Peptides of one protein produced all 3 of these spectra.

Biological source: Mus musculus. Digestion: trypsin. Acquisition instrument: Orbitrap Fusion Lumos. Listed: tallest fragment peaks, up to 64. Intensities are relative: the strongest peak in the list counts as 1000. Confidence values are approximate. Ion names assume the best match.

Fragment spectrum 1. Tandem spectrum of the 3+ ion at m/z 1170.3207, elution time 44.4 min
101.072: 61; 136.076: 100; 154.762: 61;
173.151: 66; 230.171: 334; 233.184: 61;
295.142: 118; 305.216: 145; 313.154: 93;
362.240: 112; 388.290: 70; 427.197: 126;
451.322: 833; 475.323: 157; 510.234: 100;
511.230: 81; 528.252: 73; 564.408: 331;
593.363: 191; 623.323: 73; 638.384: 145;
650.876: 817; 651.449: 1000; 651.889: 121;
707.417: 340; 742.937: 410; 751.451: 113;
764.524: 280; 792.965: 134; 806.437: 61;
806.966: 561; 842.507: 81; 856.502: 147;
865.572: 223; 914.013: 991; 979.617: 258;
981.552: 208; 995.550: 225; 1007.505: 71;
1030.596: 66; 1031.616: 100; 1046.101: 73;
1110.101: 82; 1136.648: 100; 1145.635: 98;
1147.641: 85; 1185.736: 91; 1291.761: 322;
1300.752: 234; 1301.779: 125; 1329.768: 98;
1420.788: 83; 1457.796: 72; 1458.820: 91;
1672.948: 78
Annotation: y1 +K[TMTpro] = 451.322, y2 +L = 564.408, y4 +IS = 764.524, y5 +T = 865.572, y6 +N = 979.617, y9 +PSQ = 1291.761, b1 +[TMTpro]-G = 362.240, b2 +I = 475.323, b3 +Y = 638.384, b5++ +K[TMTpro]D = 593.363, b6 +D = 1300.752, b6++ = 650.876, b7++ +I = 707.417, b8++ +A = 742.937, b9++ +Q = 806.966, b10++ +V = 856.502, b11++ +D = 914.013, b12++ +Y = 995.550, PSQ-H2O internal = 295.142, PSQ internal = 313.154, PSQN internal = 427.197, imm(Q) = 101.072, imm(Y) = 136.076, whole tag = 305.216
First choice: [TMTpro]-GIYK[TMTpro]DDIAQVDYVEPSQNTISLK[TMTpro] (0.99)

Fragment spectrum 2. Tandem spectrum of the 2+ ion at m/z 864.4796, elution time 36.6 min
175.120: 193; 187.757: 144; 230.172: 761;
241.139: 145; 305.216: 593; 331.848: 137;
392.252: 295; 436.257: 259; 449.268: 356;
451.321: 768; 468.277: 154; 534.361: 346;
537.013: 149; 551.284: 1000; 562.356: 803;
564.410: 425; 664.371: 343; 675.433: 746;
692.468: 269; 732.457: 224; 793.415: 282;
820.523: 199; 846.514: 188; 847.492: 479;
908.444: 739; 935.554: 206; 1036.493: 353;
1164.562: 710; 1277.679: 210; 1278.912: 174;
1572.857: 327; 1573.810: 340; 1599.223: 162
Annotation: y1 +K[TMTpro] = 451.321, y2 +I = 564.410, y3 +Q = 692.468, y4 +Q = 820.523, y5 +D = 935.554, y5++ = 468.277, b1 +[TMTpro]-M = 436.257, b2 +D = 551.284, b3 +L = 664.371, b4 +E = 793.415, b5 +D = 908.444, b6 +Q = 1036.493, b7 +Q = 1164.562, y3-NH3 = 675.433, whole tag = 305.216
First choice: [TMTpro]-MDLEDQQIK[TMTpro] (0.99)

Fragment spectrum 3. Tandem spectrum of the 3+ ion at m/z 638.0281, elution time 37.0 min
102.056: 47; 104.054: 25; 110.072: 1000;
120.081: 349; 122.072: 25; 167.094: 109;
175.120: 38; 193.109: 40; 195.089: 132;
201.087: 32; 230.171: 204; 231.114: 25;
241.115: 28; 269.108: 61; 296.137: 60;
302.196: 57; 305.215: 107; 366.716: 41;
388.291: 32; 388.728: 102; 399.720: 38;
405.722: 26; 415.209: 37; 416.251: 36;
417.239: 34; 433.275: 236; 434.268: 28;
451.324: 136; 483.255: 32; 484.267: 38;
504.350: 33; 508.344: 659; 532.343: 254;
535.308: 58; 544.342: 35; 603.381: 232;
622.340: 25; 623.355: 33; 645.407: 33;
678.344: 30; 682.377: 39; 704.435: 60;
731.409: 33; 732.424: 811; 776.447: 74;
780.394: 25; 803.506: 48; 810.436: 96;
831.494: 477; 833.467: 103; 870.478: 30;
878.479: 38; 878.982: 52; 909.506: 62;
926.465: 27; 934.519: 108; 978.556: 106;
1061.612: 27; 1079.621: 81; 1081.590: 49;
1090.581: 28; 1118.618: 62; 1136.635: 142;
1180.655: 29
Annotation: y1 +K[TMTpro] = 451.324, y2 +G = 508.344, y3 +H = 645.407, y4 +M = 776.447, y4++ = 388.728, b2 +[TMTpro]-ET = 535.308, b3 +F = 682.377, b4 +Q = 810.436, b5 +V = 909.506, b7 +LN = 1136.635, b7-H2O = 1118.618, HG-CO internal = 167.094, HG internal = 195.089, MH-CO internal = 241.115, MH internal = 269.108, imm(E) = 102.056, imm(M) = 104.054, imm(H) = 110.072, imm(F) = 120.081, whole tag = 305.215
First choice: [TMTpro]-ETFQVLNMHGK[TMTpro] (0.99)

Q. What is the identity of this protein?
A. Transcription elongation factor SPT5 (Supt5h, O55201).

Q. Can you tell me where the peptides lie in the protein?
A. GIYKDDIAQVDYVEPSQNTISLK (282-304), ETFQVLNMHGK (554-564), MDLEDQQIK (1061-1069).

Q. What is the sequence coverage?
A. 43 of 1082 residues, which is 4%.